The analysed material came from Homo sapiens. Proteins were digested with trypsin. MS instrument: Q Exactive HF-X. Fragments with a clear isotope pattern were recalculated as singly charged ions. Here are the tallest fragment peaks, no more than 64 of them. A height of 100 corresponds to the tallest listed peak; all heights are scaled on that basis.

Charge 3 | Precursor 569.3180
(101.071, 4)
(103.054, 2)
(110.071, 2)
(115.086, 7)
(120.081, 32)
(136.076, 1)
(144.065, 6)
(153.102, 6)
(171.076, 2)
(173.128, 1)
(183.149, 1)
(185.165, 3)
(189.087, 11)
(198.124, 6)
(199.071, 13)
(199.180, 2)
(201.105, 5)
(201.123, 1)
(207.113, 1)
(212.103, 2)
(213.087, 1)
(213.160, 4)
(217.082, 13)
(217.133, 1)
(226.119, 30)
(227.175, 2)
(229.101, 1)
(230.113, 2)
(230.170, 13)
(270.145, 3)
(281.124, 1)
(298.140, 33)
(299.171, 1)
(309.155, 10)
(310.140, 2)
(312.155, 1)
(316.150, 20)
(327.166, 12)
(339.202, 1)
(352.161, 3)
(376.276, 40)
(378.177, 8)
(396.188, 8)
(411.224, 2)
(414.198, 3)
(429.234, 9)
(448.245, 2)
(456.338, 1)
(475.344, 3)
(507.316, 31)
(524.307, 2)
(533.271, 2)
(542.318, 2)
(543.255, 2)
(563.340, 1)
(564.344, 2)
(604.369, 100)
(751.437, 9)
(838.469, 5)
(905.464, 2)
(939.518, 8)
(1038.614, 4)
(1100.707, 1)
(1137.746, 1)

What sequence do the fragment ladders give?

Precursor m/z 569.3180 at 3+ works out to 1704.932 Da neutral mass.

Starting from water plus a proton (19.018), the y series reads from the C-terminus:
y1 376.276: +357.258 = K(+229.16)
y2 507.316: +131.040 = M
y3 604.369: +97.053 = P
y4 751.437: +147.068 = F
y5 838.469: +87.032 = S
y6 939.518: +101.049 = T
Intact peptide (MH+) less the final y ion: 766.42 = a gap of unknown composition

b ladder, starting at 1.007 for a proton, read from the N-terminus:
b2 217.082: +216.075 = perhaps D + T, or E + S (order unknown)
b3 316.150: +99.068 = V
b4 429.234: +113.084 = L/I
b5 542.318: +113.084 = L/I

b 542.318 plus y 939.518 differs from the neutral mass plus two protons by 225.11 = perhaps P + Q (order unknown)

Partial sequence: <216.075>VLL<225.11>TSFPMK(tmt). I and L are not distinguished.

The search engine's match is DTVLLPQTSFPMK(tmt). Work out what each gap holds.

The gap of 216.075 is DT, calculated 216.075.
The gap of 225.11 is PQ, calculated 225.111.
Whole peptide: calculated 1704.932 Da, measured 1704.932.

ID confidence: 0.99
Assignments:
- 376.276: y1
- 507.316: y2
- 604.369: y3
- 751.437: y4
- 838.469: y5
- 939.518: y6
- 217.082: b2
- 316.150: b3
- 429.234: b4
- 542.318: b5
- 199.071: b2-H2O
- 298.140: b3-H2O
- 411.224: b4-H2O
- 524.307: b5-H2O
- 189.087: a2
- 173.128: TV-CO internal
- 185.165: VL-CO internal
- 198.124: PQ-CO internal
- 199.180: LL-CO internal
- 201.105: PM-CO internal
- 201.123: TV internal
- 212.103: QT-H2O internal
- 213.160: VL internal
- 226.119: PQ internal
- 227.175: LL internal
- 229.101: PM internal
- 230.113: QT internal
- 309.155: PQT-H2O internal
- 327.166: PQT internal
- 339.202: LPQ internal
- 414.198: PQTS internal
- 101.071: Q immonium
- 120.081: F immonium
- 230.170: whole tag